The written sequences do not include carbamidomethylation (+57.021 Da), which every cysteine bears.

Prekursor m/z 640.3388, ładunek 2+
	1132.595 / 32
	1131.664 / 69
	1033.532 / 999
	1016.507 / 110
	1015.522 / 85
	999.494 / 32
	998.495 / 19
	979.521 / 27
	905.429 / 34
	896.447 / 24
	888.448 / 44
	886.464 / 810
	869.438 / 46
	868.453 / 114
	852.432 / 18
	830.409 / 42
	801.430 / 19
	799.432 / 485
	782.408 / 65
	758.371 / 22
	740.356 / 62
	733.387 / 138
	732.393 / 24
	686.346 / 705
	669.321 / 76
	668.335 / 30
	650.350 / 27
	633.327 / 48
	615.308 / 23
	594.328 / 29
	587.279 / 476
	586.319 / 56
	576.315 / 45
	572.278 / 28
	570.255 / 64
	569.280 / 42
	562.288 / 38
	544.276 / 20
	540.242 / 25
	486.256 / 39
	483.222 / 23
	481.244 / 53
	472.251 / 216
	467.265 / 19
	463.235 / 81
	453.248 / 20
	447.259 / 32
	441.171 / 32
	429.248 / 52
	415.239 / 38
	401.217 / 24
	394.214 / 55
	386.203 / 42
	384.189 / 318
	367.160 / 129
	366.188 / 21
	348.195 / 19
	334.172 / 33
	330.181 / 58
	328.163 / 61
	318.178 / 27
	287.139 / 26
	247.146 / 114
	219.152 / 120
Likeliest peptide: FVFKVPEEER 90%
Formula: C60H90N14O17
Monoisotopic mass: 1278.6608 Da
Precursor error: +1.7 ppm
Share of listed intensity explained: 40%
Cleavages seen: 4 of 9
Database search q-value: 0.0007
Observed mass: 1278.663 Da
Stretches of unproven order: V5-R10
Peak identities: 219.15 [a2], 247.15 [b2], 287.14 [y2-NH3], 394.21 [b3], 415.24 [b7-H2O^2+], 544.28 [b9-H2O^2+], 740.36 [y6-H2O], 758.37 [y6], 868.45 [y7-H2O], 869.44 [y7-NH3], 886.46 [y7], 1015.52 [y8-H2O], 1016.51 [y8-NH3], 1033.53 [y8], 1132.60 [y9]

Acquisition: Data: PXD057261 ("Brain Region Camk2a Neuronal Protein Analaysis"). The sample originates from Mus musculus. Camk2a+ excitatory neurons in mice were labelled in vivo with a cell-type-specific BONCAT tool (mutant PheRS expressed under Camk2a-Cre), brain regions were dissected, and labelled nascent proteins were enriched and analysed by LC-MS. These runs compare cortex from a BONCAT transgenic mouse with a wild-type background control to identify labelled neuronal proteins. The sample: extract: BONCAT-labelled protein enrichment (DBCO beads). enzyme=trypsin. Mass spectrometer: timsTOF Pro.